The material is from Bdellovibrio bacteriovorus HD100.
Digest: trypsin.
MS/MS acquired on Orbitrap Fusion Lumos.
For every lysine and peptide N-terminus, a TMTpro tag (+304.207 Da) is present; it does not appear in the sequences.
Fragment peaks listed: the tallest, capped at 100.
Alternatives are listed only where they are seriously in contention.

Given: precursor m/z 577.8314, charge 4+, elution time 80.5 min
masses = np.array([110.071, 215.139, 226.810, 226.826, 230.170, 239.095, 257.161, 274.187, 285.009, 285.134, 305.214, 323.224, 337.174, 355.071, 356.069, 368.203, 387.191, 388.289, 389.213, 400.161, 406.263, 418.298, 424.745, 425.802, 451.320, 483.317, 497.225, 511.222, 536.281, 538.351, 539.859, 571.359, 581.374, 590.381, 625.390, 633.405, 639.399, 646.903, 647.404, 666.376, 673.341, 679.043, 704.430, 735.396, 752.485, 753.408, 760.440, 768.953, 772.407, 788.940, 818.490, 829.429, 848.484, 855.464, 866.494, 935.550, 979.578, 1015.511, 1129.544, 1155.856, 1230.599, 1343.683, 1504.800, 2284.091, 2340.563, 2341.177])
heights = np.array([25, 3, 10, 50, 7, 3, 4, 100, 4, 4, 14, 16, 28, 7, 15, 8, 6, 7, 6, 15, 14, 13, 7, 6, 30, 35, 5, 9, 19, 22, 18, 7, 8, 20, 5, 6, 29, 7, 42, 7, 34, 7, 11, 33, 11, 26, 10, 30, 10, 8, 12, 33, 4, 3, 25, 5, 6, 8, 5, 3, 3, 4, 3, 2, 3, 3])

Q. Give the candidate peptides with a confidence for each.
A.
- IKDLTNWGVHFDVR	99%

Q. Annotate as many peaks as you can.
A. 274.187: y2, 389.213: y3, 536.281: y4, 673.341: y5, 337.174: y5++, 772.407: y6, 829.429: y7, 1015.511: y8, 1129.544: y9, 1230.599: y10, 1343.683: y11, 418.298: b1, 425.802: b2++, 483.317: b3++, 539.859: b4++, 590.381: b5++, 647.404: b6++, 768.953: b8++, 818.490: b9++, 679.043: b12+++, 257.161: y2-NH3, 581.374: b5-H2O++, 760.440: b8-NH3++, 215.139: int. LT, 285.134: int. HF, 400.161: int. HFD, 110.071: imm(H), 305.214: tag ion

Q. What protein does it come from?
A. L-aspartate oxidase (nadB, Q6MIM7), residues 91 to 104.

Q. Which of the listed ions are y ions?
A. y2, y3, y4, y5, y6, y7, y8, y9, y10 and y11.

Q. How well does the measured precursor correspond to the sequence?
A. The m/z calculates to 577.8319, so the error is -0.9 ppm.

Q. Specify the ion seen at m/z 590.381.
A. m/z 590.381 is due to b5++, that is, the first 5 residues (IKDLT), charge 2+.